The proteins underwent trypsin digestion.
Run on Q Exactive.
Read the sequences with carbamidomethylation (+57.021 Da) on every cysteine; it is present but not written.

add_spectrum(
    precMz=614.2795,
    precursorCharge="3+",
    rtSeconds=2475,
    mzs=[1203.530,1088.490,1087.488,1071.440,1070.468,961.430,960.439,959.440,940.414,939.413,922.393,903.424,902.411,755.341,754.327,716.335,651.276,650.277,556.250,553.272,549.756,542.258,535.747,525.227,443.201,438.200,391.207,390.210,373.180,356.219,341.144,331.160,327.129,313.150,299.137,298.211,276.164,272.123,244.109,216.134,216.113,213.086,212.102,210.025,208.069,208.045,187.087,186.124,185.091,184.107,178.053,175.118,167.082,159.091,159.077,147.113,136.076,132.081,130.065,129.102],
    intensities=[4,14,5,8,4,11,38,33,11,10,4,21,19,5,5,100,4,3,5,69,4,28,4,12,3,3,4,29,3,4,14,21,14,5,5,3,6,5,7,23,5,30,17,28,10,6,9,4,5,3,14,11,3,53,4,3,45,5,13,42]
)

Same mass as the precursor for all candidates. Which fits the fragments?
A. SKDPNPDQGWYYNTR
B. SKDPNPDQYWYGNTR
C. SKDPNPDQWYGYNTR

A
How many b and y ions does each candidate match? 13 for A, 9 for B and 10 for C.

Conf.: near certain
Assignments: 136.076 = Imm-Y, 159.091 = Imm-W, 175.118 = y1, 184.107 = PN-CO internal, 185.091 = DP-CO internal, 212.102 = PN internal, 213.086 = DP internal, 216.113 = GW-CO internal, 216.134 = b2, 244.109 = GW internal, 276.164 = y2, 313.150 = b3-H2O, 327.129 = DPN internal, 331.160 = b3, 341.144 = PDQ internal, 373.180 = y3-NH3, 390.210 = y3, 443.201 = y6-NH3²⁺, 525.227 = b5-NH3, 542.258 = b5, 553.272 = y4, 716.335 = y5, 754.327 = b7, 902.411 = y6, 922.393 = b9-NH3, 939.413 = b9, 940.414 = b9 isotope, 959.440 = y7, 960.439 = y7 isotope, 1070.468 = y8-NH3, 1087.488 = y8